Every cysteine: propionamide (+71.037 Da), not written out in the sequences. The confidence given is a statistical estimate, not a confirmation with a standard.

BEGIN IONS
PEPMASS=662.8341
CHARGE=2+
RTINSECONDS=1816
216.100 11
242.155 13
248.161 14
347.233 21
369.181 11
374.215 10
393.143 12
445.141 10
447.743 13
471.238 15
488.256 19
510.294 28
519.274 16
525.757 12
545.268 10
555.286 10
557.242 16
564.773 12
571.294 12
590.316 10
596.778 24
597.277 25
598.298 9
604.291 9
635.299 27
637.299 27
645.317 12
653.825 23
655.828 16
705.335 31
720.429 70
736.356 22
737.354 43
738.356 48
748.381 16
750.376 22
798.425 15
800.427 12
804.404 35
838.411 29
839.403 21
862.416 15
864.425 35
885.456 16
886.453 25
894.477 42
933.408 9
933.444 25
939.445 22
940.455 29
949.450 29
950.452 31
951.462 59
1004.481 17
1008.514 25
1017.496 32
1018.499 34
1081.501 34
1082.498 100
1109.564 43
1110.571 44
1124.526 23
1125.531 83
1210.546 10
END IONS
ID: SQTNCPLYVTK, probability 0.99
Modifications: only the fixed ones; Chemical formula: C57H93N15O19S; Theoretical neutral mass: 1323.6493 Da; Bonds covered: 7 of 10; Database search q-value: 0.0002; Protein match: Dihydropyrimidinase-related protein 3 (DPYSL3, Q14195); Protein's organism: Homo sapiens; Measured neutral mass: 1323.654 Da; Peptide ends: one end was not made by the enzyme; Order taken from the database: S1-Q2, P6-L7, T10-K11
Fragment assignments:
216.100,b2+
248.161,y2+
347.233,y3+
447.743,y7++
510.294,y4+
555.286,y9++
653.825,prec-H2O++
720.429,y6+
894.477,y7+
1008.514,y8+
1109.564,y9+
1110.571,y9+ isotope

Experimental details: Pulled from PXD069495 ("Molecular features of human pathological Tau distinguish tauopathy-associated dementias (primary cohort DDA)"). Sample organism: Homo sapiens. Digest: trypsin. Run on timsTOF Pro.